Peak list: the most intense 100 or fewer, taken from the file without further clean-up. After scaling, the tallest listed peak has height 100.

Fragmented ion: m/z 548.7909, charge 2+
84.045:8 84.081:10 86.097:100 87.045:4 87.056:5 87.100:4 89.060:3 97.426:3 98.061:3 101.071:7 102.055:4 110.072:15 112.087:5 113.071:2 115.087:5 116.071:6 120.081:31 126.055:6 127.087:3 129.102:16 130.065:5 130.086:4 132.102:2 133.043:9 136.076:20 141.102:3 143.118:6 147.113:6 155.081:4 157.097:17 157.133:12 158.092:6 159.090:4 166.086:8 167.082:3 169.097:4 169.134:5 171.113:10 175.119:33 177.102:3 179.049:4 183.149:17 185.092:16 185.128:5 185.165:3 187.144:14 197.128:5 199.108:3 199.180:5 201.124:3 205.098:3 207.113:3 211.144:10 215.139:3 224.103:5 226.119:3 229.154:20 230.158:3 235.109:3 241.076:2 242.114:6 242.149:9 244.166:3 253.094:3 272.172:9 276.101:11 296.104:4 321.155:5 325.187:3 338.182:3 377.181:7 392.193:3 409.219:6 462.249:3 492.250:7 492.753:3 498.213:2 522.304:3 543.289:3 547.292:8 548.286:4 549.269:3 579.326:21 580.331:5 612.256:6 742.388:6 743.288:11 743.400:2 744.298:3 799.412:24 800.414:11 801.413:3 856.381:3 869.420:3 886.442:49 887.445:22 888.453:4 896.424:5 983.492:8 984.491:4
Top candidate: LPSGYGLAYR 99%
PTMs: none
Monoisotopic mass: 1095.5713 Da
Precursor error: -3.7 ppm
Cleavages seen: 9 of 9
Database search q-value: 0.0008
Protein match: Protein delta homolog 1 (DLK1, P80370)
Precursor neutral mass: 1095.567 Da
Order not fixed by the main ion series: none
Labelled peaks: 175.12 (y1 +R), 338.18 (y2 +Y), 409.22 (y3 +A), 522.30 (y4 +L), 579.33 (y5 +G), 742.39 (y6 +Y), 799.41 (y7 +G), 886.44 (y8 +S), 983.49 (y9 +P), 492.25 (y9++), 211.14 (b2 +LP), 158.09 (y1-NH3), 321.16 (y2-NH3), 392.19 (y3-NH3), 869.42 (y8-NH3), 183.15 (a2), 143.12 (int(GL-CO)), 157.10 (int(PS-CO)), 157.13 (int(LA-CO)), 167.08 (int(PS-H2O)), 171.11 (int(GL)), 185.09 (int(PS)), 185.13 (int(LA)), 207.11 (int(AY-CO)), 224.10 (int(PSG-H2O)), 235.11 (int(AY)), 242.11 (int(PSG)), 242.15 (int(GLA)), 86.10 (imm L/I), 112.09 (imm R-NH3), 136.08 (imm Y), 87.10 (imm L/I isotope), 492.75 (y9++ isotope), 580.33 (y5 isotope), 800.41 (y7 isotope), 801.41 (y7 2nd isotope), 887.45 (y8 isotope), 888.45 (y8 2nd isotope), 984.49 (y9 isotope)

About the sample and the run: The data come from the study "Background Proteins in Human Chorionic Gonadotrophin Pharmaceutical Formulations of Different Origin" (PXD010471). Sample organism: Homo sapiens. Cleaved with trypsin. How were the spectra acquired? On Q Exactive, using HCD.